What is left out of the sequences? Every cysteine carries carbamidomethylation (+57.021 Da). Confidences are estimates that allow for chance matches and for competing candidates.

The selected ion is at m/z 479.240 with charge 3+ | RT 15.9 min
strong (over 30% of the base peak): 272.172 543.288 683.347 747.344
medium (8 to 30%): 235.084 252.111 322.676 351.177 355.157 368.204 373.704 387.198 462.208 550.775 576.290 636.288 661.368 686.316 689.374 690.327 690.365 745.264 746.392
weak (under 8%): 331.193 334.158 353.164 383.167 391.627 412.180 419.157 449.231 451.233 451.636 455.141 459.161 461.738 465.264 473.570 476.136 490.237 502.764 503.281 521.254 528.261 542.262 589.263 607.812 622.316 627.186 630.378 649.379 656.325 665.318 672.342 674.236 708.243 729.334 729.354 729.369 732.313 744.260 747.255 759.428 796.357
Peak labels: 235.084 b2-NH3; 252.111 b2; 272.172 y2; 351.177 b3; 373.704 b7++; 387.198 y3; 419.157 internal-M(+15.99)GVD; 462.208 b4-NH3; 473.570 parent-NH3+++; 543.288 y5; 576.290 b5; 672.342 b6-NH3; 683.347 y7-CH4SO; 689.374 b6; 690.327 y6; 729.334 y7-H2O; 729.369 b7-NH3; 746.392 b7; 747.344 y7
Putative peptide: NHVQPIGM(+15.99)GVDPR - 99%
Elemental formula: C60H98N20O19S | Cleavages seen: 8 of 12 | Residues the ladder does not order: N1-H2, Q4-P5, G9-V10, P12-R13

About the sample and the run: Source species: Flavobacterium sp. F52. Sample details: material: whole cells; medium: minimal A medium with glucose. Enzymatic digestion was performed using trypsin. Tandem mass spectra were obtained on Orbitrap Fusion.